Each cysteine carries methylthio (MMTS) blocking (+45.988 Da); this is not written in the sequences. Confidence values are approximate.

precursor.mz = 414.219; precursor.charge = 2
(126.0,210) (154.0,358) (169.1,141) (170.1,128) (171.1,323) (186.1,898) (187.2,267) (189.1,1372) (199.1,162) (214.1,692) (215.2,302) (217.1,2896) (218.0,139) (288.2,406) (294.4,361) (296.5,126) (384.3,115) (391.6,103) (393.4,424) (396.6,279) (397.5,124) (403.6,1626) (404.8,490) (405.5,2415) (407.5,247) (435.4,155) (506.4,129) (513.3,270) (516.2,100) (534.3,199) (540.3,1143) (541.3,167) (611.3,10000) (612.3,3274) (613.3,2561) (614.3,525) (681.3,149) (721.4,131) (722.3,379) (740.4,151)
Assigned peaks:
mz,ion
294.4,y2 +FK
393.4,y3 +V
540.3,y4 +F
611.3,y5 +A
217.1,b2 +SE
288.2,b3 +A
722.3,y6-H2O
189.1,a2
405.5,precursor-H2O²⁺
541.3,y4 isotope
612.3,y5 isotope
Interpretation: SEAFVFK
Est. probability: 99%
Modifications: none
Formula: C40H58N8O11
Monoisotopic mass: 826.4225 Da
Cleavages seen: 4 of 6
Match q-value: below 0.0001
Protein's organism: Bemisia tabaci
Stretches of unproven order: S1-E2, F6-K7

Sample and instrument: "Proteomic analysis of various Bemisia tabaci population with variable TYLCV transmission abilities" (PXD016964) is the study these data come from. The origin of the sample is Bemisia tabaci. Sample details: material: whole adult insects; medium: cotton seedlings. The digest was prepared with trypsin. Acquisition was done on LTQ Orbitrap Velos. Expect fragment mass errors of up to 0.5 m/z.